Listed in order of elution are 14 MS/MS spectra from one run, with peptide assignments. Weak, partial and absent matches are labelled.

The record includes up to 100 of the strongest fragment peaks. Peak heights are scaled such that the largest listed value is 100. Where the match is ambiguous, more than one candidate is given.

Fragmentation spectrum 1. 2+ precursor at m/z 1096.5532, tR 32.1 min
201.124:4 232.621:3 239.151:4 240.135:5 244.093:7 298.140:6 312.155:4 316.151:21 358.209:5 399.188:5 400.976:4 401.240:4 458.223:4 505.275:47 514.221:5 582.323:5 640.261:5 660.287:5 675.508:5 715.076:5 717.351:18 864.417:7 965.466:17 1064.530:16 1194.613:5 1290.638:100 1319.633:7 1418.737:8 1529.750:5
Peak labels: 505.275: y4, 717.351: y6, 864.417: y7, 965.466: y8, 1064.530: y9, 1290.638: y11, 1418.737: y12, 201.124: b2, 316.151: b3, 1529.750: y13-NH3, 298.140: b3-H2O, 244.093: internal-DQ, 458.223: internal-LTDQ
Putative peptide: ISDLTDQKPEVTFPDTQTR picked at isotope +1 (0.99)

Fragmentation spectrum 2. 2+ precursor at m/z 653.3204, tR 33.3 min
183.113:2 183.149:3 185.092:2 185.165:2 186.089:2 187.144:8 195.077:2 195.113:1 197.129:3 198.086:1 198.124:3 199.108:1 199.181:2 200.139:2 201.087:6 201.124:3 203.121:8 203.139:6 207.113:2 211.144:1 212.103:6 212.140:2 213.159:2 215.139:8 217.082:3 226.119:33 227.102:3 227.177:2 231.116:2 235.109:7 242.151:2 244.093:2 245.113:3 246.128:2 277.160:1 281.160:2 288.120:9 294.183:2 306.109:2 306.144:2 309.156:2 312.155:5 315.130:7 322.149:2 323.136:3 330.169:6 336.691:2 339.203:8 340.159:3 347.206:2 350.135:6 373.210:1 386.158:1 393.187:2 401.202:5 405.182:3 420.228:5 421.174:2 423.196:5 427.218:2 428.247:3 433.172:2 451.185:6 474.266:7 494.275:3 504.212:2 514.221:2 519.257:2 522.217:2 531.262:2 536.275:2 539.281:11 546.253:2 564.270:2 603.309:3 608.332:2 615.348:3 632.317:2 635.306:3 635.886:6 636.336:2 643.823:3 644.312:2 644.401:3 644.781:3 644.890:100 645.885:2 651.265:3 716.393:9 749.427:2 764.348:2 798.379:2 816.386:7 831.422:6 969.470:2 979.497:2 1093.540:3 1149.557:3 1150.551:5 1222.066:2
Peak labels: 203.139: y2, 428.247: y4, 215.139: b2, 330.169: b3, 401.202: b4, 564.270: b5, 635.306: b6, 764.348: b7, 197.129: b2-H2O, 312.155: b3-H2O, 546.253: b5-H2O, 187.144: a2, 373.210: a4, 536.275: a5, 644.312: precursor-H2O++
Putative peptide: ITDAYAENPQIA (0.90)

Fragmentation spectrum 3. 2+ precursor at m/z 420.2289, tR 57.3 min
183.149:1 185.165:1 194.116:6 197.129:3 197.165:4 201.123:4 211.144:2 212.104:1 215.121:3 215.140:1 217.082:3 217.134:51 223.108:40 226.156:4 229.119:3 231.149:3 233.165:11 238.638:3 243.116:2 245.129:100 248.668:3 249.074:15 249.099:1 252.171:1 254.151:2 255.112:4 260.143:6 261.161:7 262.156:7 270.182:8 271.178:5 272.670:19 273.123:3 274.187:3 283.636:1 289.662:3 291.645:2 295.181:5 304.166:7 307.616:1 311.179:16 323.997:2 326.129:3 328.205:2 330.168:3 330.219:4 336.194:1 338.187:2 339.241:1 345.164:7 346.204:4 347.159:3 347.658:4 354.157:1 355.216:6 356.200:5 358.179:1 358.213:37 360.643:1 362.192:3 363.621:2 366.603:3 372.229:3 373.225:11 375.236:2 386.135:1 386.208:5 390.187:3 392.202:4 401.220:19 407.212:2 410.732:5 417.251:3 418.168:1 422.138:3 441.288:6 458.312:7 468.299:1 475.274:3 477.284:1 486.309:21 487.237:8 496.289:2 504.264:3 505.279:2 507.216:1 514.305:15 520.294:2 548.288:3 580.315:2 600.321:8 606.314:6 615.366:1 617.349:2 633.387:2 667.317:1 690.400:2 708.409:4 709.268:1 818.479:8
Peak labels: none
Putative peptide: not identified

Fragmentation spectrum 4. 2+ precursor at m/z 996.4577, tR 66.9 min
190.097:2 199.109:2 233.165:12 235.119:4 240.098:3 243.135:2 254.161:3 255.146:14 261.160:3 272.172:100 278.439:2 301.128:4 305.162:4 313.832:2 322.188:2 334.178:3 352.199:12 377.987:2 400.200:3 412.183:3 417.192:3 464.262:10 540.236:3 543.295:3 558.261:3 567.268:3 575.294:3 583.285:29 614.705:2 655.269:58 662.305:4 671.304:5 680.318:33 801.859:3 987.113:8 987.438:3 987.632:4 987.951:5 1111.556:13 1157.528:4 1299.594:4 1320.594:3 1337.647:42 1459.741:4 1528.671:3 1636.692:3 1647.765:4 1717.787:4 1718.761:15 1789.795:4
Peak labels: 322.188: y2, 464.262: y4, 1111.556: y10, 1337.647: y12, 261.160: b2, 412.183: b3, 540.236: b4, 655.269: b5, 1528.671: b13, 305.162: y2-NH3, 575.294: y5-H2O, 233.165: a2, 987.438: precursor-H2O++, 987.951: precursor-NH3++, 334.178: internal-YGL
Putative peptide: FIEQDPEGQYGLEAAFR, carrying a sodium ion in place of a proton (+21.982 Da) at an undetermined site (0.40)

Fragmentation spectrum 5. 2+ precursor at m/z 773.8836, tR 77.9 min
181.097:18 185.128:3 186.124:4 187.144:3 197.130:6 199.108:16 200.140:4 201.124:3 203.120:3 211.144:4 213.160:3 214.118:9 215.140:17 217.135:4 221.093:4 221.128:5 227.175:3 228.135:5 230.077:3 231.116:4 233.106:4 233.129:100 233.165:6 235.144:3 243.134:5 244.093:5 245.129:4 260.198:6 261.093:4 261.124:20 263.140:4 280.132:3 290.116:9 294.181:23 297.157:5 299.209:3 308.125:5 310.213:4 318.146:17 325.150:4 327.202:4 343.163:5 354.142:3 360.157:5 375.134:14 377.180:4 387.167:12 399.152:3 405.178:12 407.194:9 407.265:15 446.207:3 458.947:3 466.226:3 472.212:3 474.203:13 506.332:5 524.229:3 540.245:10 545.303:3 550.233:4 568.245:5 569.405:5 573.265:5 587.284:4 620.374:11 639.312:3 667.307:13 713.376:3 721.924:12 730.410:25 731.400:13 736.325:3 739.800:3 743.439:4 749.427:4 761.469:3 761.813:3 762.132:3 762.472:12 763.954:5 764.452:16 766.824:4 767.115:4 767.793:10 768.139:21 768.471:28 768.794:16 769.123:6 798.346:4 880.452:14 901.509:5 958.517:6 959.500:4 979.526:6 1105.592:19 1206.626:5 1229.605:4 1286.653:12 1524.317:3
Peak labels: 294.181: y2, 407.265: y3, 506.332: y4, 620.374: y5, 749.427: y6, 880.452: y7, 979.526: y8, 1229.605: y10, 1286.653: y11, 261.124: b2, 318.146: b3, 405.178: b4, 568.245: b5, 667.307: b6, 798.346: b7, 731.400: y6-H2O, 387.167: b4-H2O, 550.233: b5-H2O, 233.129: a2, 377.180: a4, 540.245: a5, 639.312: a6, 290.116: internal-YGS-H2O, 308.125: internal-YGS, 325.150: internal-ENV-H2O, 327.202: internal-NVL, 343.163: internal-ENV, 360.157: internal-VME, 375.134: internal-MEN, 407.194: internal-GSYV, 474.203: internal-VMEN
Putative peptide: PYGSYVMENVLFK (0.99)

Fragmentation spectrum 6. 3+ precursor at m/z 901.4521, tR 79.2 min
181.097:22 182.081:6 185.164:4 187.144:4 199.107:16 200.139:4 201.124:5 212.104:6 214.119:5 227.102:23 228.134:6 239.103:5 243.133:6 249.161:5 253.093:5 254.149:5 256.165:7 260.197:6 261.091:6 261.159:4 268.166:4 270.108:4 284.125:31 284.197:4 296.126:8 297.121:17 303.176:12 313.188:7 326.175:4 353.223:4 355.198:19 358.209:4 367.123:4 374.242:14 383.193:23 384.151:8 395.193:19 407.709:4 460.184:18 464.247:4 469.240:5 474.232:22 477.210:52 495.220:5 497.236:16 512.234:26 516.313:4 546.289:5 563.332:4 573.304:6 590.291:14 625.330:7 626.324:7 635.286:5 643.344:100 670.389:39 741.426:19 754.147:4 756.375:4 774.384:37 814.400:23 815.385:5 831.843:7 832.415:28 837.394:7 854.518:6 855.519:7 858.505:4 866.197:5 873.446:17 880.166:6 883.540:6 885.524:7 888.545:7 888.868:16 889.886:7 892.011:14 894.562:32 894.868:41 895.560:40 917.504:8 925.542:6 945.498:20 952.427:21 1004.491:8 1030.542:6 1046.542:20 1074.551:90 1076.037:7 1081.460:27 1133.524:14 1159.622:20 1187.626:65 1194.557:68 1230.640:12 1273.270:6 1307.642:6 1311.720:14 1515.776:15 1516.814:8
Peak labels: 260.197: y2, 374.242: y3, 546.289: y5, 643.344: y6, 774.384: y7, 873.446: y8, 1004.491: y9, 1133.524: y10, 474.232: b4, 573.304: b5, 832.415: b8, 945.498: b9, 1074.551: b10, 1187.626: b11, 625.330: y6-H2O, 626.324: y6-NH3, 756.375: y7-H2O, 814.400: b8-H2O, 815.385: b8-NH3, 407.709: b8-H2O++, 464.247: b9-H2O++, 917.504: a9, 1046.542: a10, 270.108: internal-PGD, 284.125: internal-PEG, 383.193: internal-PEGV, 384.151: internal-PGDN, 497.236: internal-PGDNI, 512.234: internal-PEGVE
Putative peptide: RTTDVTGTIELPEGVEMVMPGDNIK (0.99)

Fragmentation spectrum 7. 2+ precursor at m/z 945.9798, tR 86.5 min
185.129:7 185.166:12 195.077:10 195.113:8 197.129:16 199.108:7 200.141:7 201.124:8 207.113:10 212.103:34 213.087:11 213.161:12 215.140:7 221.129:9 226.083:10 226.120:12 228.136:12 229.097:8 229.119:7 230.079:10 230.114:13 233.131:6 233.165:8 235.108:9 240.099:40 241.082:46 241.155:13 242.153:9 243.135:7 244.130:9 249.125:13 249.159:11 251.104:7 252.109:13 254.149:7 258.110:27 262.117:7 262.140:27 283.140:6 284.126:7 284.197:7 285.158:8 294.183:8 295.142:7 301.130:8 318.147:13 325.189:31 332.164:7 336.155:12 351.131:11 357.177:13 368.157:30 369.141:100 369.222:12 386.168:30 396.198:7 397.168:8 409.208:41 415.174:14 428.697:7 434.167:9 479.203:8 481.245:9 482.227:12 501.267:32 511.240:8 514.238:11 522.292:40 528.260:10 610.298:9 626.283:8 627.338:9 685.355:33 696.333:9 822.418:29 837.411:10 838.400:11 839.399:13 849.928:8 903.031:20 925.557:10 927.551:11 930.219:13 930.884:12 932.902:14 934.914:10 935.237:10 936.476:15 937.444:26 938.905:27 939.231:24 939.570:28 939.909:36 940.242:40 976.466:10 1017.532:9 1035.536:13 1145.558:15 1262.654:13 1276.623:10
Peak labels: 262.140: y2, 409.208: y3, 522.292: y4, 685.355: y5, 822.418: y6, 1035.536: y8, 1262.654: y10, 258.110: b2, 386.168: b3, 244.130: y2-H2O, 240.099: b2-H2O, 241.082: b2-NH3, 368.157: b3-H2O, 369.141: b3-NH3, 481.245: b4-H2O, 482.227: b4-NH3, 837.411: b7-H2O, 838.400: b7-NH3, 230.114: a2, 357.177: internal-LEN, 415.174: internal-NHY, 514.238: internal-VNHY, 528.260: internal-NHYL, 839.399: b7-NH3 iso1
Putative peptide: QEQLENLVNHYLFDK picked at isotope +1 (0.99)

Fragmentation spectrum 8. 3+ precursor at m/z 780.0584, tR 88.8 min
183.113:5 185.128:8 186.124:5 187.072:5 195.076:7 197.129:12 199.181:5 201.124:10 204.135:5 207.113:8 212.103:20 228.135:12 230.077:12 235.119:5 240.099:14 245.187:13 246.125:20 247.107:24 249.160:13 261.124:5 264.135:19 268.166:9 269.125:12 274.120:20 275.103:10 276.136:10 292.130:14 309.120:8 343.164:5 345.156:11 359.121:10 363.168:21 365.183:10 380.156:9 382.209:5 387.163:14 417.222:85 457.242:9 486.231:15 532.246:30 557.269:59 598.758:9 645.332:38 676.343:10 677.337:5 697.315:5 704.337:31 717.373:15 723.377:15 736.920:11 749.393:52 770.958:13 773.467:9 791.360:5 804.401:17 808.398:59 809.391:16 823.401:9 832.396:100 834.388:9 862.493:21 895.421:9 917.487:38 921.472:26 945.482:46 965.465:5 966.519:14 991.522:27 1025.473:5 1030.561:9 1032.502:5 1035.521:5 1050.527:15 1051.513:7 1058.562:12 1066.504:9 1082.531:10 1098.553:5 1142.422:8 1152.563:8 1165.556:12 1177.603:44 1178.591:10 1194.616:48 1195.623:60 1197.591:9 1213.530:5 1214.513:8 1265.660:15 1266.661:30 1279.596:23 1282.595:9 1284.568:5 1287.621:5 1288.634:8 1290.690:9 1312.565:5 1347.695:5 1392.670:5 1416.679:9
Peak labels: 417.222: y4, 532.246: y5, 645.332: y6, 808.398: y7, 921.472: y8, 1050.527: y9, 1165.556: y10, 1279.596: y11, 1392.670: y12, 387.163: b3, 486.231: b4, 557.269: b5, 704.337: b6, 832.396: b7, 945.482: b8, 1058.562: b9, 1287.621: b11, 1416.679: b12, 791.360: y7-NH3, 1032.502: y9-H2O, 676.343: a6, 804.401: a7, 917.487: a8, 343.164: internal-IND, 359.121: internal-NDE, 1288.634: b11 iso1
Putative peptide: RDDVAFQIINDELYLDGNAR picked at isotope +1 (0.99)

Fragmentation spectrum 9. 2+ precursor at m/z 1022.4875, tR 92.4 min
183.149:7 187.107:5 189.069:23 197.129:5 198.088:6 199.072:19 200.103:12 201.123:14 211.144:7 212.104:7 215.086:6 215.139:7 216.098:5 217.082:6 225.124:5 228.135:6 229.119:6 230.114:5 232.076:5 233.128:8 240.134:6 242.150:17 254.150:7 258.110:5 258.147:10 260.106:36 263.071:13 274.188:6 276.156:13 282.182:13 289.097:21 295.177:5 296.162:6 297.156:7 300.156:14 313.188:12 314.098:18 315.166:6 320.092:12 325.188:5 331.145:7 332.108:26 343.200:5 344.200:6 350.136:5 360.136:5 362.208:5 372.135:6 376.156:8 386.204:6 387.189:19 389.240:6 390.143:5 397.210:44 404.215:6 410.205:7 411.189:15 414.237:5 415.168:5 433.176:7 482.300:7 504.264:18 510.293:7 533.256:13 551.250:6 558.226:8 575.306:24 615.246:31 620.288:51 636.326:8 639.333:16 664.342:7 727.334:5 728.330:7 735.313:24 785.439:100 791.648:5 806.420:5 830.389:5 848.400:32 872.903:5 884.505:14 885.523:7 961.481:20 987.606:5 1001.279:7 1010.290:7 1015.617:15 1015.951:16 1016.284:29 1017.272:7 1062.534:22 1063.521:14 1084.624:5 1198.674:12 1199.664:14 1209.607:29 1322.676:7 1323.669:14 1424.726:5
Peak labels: 276.156: y2, 404.215: y3, 533.256: y4, 620.288: y5, 735.313: y6, 848.400: y7, 961.481: y8, 1062.534: y9, 1209.607: y10, 1322.676: y11, 189.069: b2, 260.106: b3, 331.145: b4, 258.147: y2-H2O, 386.204: y3-H2O, 387.189: y3-NH3, 830.389: y7-H2O, 314.098: internal-DSE-H2O, 325.188: internal-QTL-H2O, 332.108: internal-DSE, 343.200: internal-QTL, 344.200: internal-TLF-H2O, 360.136: internal-AC(+57.02)Q, 362.208: internal-TLF, 372.135: internal-C(+57.02)QT-H2O, 390.143: internal-C(+57.02)QT, 1323.669: y11 iso1
Putative peptide: GMAAC(+57.02)QTLFTILDSEQEK picked at isotope +2 (0.99)

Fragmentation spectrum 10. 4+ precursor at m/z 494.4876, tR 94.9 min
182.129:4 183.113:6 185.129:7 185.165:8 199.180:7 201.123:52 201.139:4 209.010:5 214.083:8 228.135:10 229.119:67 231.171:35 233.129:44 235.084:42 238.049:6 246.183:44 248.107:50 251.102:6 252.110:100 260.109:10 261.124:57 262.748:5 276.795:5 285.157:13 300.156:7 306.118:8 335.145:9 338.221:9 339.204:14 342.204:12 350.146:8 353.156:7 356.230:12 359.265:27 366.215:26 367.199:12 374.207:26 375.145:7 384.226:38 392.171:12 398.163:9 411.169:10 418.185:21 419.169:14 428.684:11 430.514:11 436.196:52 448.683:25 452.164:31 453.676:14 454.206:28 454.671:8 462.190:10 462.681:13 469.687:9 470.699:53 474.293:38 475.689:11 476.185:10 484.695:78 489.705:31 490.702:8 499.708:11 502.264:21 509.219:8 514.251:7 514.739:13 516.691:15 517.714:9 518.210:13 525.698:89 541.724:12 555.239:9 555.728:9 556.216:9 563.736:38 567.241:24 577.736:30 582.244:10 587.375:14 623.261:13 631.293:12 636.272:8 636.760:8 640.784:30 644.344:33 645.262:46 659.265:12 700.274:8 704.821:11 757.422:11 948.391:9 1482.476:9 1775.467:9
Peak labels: 246.183: y2, 359.265: y3, 474.293: y4, 587.375: y5, 631.293: y10++, 704.821: y11++, 252.110: b2, 353.156: b3, 454.206: b4, 484.695: b8++, 577.736: b9++, 659.265: b10++, 235.084: b2-NH3, 335.145: b3-H2O, 436.196: b4-H2O, 475.689: b8-H2O++, 476.185: b8-NH3++, 300.156: internal-ALD, 342.204: internal-LDL
Putative peptide: NHTTIFSEWYALDLVK plus a calcium ion in place of two protons (+37.947 Da), site not determined (0.90)

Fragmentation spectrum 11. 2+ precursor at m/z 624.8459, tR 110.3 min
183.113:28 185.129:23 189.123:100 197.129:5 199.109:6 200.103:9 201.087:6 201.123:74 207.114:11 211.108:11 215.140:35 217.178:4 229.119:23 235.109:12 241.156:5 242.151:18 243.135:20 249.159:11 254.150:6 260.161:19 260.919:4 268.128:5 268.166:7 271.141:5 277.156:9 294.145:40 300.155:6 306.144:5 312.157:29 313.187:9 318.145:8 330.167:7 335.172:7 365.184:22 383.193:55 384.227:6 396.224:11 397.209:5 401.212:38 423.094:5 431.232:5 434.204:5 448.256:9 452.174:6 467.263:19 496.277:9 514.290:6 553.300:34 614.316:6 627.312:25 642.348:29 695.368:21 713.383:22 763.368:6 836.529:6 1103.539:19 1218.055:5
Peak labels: 189.123: y2, 260.161: y3, 229.119: b2, 330.167: b3, 514.290: b5, 642.348: b7, 713.383: b8, 242.151: y3-H2O, 211.108: b2-H2O, 312.157: b3-H2O, 383.193: b4-H2O, 496.277: b5-H2O, 553.300: b6-H2O, 695.368: b8-H2O, 201.123: a2, 185.129: internal-AL, 200.103: internal-GAA, 207.114: internal-AY-CO, 235.109: internal-AY, 249.159: internal-YL-CO, 277.156: internal-YL, 306.144: internal-AAY, 313.187: internal-ALGA
Putative peptide: EVTALGAAYLAGL (0.99)

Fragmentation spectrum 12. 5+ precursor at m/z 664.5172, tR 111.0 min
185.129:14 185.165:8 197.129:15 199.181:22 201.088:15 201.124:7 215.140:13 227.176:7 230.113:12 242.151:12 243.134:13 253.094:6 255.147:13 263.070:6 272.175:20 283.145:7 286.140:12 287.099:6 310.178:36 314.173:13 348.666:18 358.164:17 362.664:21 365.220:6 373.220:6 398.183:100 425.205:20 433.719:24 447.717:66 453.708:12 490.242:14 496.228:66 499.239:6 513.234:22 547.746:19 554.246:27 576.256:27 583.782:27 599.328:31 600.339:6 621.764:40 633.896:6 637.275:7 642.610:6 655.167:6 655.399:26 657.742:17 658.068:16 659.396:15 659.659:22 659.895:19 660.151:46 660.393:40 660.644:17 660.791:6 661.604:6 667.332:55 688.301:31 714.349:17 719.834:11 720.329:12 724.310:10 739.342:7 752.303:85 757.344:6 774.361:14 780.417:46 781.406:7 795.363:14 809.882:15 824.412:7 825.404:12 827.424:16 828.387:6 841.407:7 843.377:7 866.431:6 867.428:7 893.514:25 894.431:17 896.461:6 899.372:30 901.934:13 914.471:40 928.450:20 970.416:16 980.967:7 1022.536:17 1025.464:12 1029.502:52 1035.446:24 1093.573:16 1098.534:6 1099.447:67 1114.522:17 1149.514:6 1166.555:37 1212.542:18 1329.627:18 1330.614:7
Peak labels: 272.175: y2, 599.328: y5, 714.349: y6, 827.424: y7, 914.471: y8, 1029.502: y9, 1166.555: y10, 583.782: y10++, 1329.627: y11, 774.361: y13++, 809.882: y14++, 866.431: y15++, 901.934: y16++, 980.967: y18++, 496.228: b4, 724.310: b6, 362.664: b6++, 795.363: b7, 398.183: b7++, 894.431: b8, 447.717: b8++, 1025.464: b9, 513.234: b9++, 621.764: b11++, 757.344: b14++, 255.147: y2-NH3, 896.461: y8-H2O, 1149.514: y10-NH3, 576.256: b5-NH3, 719.834: b13-H2O++, 720.329: b13-NH3++, 230.113: internal-TGA, 242.151: internal-GAL
Putative peptide: RDSHPMAVMC(+57.02)GITGALAAFYHDSLDVNNPR picked at isotope +3 (0.99)

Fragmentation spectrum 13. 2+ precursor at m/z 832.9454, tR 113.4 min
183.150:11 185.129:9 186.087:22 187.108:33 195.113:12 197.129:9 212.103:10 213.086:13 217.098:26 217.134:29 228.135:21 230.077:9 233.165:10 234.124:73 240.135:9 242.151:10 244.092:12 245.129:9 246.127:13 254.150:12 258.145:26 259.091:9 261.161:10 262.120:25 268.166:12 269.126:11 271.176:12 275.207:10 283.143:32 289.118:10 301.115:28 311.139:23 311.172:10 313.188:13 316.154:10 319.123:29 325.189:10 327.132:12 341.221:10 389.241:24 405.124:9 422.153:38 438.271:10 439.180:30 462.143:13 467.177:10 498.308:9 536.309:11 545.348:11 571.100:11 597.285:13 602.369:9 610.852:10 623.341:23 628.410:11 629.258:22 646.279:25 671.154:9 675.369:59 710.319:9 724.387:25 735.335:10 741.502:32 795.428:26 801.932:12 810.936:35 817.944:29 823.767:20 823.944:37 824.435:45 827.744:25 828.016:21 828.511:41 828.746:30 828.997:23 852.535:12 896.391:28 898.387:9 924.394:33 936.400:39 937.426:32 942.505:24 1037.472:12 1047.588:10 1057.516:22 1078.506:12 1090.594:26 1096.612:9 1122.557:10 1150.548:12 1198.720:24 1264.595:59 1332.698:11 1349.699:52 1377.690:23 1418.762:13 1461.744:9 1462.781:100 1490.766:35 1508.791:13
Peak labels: 628.410: y5, 741.502: y6, 1198.720: y10, 675.369: y11++, 187.108: b2, 316.154: b3, 467.177: b4, 924.394: b8, 1037.472: b9, 1150.548: b10, 1264.595: b11, 1377.690: b12, 1490.766: b13, 271.176: y2-NH3, 498.308: y4-NH3, 852.535: y7-H2O, 1332.698: y11-NH3, 1461.744: y12-NH3, 439.180: a4, 1349.699: a12, 1462.781: a13, 823.944: precursor-H2O++, 824.435: precursor-NH3++, 341.221: internal-LLN
Putative peptide: SVEELNTELLNLLR and a sodium ion in place of a proton (+21.982 Da), position not fixed by the fragments (0.90)

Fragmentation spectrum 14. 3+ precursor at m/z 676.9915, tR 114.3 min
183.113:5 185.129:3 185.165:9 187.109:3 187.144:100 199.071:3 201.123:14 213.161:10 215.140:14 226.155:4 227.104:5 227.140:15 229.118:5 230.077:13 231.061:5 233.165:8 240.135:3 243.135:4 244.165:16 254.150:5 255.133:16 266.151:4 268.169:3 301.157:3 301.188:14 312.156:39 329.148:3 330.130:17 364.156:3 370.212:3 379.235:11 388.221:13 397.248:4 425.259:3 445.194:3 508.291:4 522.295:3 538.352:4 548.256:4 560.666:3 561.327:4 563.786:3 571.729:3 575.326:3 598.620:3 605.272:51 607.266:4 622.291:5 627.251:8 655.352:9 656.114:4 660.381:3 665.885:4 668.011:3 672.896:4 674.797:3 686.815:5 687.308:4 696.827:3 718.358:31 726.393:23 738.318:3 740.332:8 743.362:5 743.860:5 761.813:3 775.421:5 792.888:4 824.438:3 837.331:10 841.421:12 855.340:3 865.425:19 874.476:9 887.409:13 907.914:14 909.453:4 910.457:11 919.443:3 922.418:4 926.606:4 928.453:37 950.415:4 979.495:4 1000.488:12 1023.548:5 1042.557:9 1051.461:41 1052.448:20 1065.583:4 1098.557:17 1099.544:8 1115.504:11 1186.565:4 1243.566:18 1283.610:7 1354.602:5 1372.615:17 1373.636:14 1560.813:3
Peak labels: 244.165: y2, 301.188: y3, 388.221: y4, 548.256: y5, 605.272: y6, 718.358: y7, 865.425: y8, 1115.504: y10, 1186.565: y11, 1243.566: y12, 622.291: y12++, 1372.615: y13, 686.815: y13++, 743.362: y14++, 792.888: y15++, 907.914: y17++, 215.140: b2, 445.194: b4, 1051.461: b10, 226.155: y2-H2O, 227.140: y2-NH3, 370.212: y4-H2O, 1354.602: y13-H2O, 312.156: b3-H2O, 187.144: a2, 185.165: internal-VI-CO, 201.123: internal-LD-CO, 213.161: internal-VI, 229.118: internal-LD, 231.061: internal-DD, 243.135: internal-IE, 330.130: internal-DDV, 743.860: y14++ iso1
Putative peptide: TLDDVIEGADIFLGC(+57.02)SGPK, carrying a sodium ion in place of a proton (+21.982 Da) at an undetermined site (0.90)

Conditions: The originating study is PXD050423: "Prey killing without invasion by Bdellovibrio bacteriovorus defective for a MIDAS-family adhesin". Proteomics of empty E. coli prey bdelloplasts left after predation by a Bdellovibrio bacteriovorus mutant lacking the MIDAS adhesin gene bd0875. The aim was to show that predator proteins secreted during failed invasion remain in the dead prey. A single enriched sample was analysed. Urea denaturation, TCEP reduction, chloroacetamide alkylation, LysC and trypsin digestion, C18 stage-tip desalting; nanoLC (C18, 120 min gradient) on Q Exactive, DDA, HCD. Recorded for this sample: organism: Escherichia coli prey with Bdellovibrio bacteriovorus predator; strain: B. bacteriovorus HD100 Δbd0875 on E. coli S17-1; material: empty bdelloplasts enriched by Percoll gradient; genotype: predator deletion of bd0875 (MIDAS adhesin). Cleavage enzyme: trypsin. Precursors were fragmented using HCD; instrument: Q Exactive.